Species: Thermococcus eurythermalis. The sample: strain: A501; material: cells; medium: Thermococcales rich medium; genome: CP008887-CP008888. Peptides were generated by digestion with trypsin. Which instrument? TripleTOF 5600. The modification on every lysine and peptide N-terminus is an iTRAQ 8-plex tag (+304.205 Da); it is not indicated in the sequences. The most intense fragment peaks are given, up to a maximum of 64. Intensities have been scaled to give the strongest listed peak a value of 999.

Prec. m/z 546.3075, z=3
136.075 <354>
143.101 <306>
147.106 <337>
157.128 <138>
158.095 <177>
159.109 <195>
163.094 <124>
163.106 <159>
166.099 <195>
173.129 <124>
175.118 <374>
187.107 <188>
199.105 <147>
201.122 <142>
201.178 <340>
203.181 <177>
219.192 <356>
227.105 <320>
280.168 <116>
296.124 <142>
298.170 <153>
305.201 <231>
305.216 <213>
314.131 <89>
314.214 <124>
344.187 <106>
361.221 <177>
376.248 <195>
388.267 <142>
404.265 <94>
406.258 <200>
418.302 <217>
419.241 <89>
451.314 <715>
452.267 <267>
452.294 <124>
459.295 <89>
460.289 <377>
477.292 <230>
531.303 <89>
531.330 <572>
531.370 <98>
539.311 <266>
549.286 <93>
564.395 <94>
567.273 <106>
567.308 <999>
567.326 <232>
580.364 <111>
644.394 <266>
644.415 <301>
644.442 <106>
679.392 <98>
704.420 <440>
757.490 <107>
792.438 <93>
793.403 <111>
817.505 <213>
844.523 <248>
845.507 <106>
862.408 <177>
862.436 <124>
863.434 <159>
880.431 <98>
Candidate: FDPESILAVSVR
Match confidence: firm
Runners-up: none
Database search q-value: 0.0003 | Protein match: Small ribosomal subunit protein uS2 (rps2, A0A097QTI8) | Location: 61-72 | Species: Thermococcus eurythermalis | Measured neutral mass: 1635.901 Da | Order taken from the database: F1-D2, P3-E4, S10-V11
Peak annotations:
y1-NH3 158.095
y1 175.118
y3-NH3 344.187
y3 361.221
y4 460.289
y5 531.330
a2 539.311
b2-H2O 549.286
b2 567.308
y6 644.415
y7 757.490
b4 793.403
y8 844.523
b5-H2O 862.436
b5 880.431